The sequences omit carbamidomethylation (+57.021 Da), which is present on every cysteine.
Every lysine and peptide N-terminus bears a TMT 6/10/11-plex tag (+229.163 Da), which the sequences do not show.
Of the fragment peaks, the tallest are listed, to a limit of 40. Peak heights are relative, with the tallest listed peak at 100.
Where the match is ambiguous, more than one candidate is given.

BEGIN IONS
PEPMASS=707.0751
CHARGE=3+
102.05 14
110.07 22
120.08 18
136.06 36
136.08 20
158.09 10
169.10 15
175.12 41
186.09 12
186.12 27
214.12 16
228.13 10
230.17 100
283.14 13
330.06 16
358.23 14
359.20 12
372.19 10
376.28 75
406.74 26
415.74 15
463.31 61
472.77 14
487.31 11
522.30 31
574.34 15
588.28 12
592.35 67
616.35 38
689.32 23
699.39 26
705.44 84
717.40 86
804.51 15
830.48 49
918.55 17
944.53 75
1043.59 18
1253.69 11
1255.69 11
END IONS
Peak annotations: whole tag at 230.17, b5 at 717.40, y4 at 705.44, b7 at 944.53, y1 at 376.28, y3 at 592.35, y2 at 463.31, b6 at 830.48, b4 at 616.35, internal NV-CO at 186.12, b5-H2O at 699.39, b8 at 1043.59, y6 at 918.55, internal NV at 214.12, y5 at 804.51, y3-H2O at 574.34, E immonium at 102.05, internal AN at 186.09, b3 at 487.31, internal IN at 228.13, internal AN-CO at 158.09, internal NVSA at 372.19
Call: SGLETINVSANVLESK
ID confidence: 99%
Modifications: only the fixed ones; Theoretical neutral mass: 2118.1938 Da; Bonds covered: 12 of 15; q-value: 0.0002; Organism: Rattus norvegicus; Neutral mass: 2118.203 Da

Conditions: Species: Rattus norvegicus. Sample conditions: strain: INS-1E; material: cell lysate; medium: Krebs-Ringer bicarbonate HEPES buffer; extract: TiO2 phosphopeptide-enriched; multiplexed conditions: high glucose 16.7 mM and low glucose 2.5 mM at 5, 30 and 60 min. Enzyme used for proteolysis: trypsin. Acquisition was done on LTQ Orbitrap Elite.